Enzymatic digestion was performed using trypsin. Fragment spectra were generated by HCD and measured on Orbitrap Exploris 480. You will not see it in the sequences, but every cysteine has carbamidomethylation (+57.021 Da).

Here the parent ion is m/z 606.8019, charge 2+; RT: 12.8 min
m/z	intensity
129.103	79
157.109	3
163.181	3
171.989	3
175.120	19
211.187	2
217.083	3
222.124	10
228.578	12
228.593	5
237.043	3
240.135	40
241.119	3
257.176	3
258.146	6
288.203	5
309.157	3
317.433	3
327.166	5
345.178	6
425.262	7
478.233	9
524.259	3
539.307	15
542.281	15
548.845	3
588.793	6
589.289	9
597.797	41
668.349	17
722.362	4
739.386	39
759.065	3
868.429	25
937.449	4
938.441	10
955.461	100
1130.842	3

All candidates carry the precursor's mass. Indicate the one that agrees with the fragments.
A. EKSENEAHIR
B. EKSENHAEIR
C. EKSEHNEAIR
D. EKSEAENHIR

It's D: EKSEAENHIR.

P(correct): 99%
Fragment matches: y1-H2O+ 157.109, y1+ 175.120, internal-SE 217.083, b2-H2O+ 240.135, b2-NH3+ 241.119, b2+ 258.146, y2+ 288.203, b3-H2O+ 327.166, b3+ 345.178, y3+ 425.262, y8++ 478.233, y4+ 539.307, y9++ 542.281, precursor-H2O++ 597.797, y5+ 668.349, y6-NH3+ 722.362, y6+ 739.386, y7+ 868.429, y8-H2O+ 937.449, y8-NH3+ 938.441, y8+ 955.461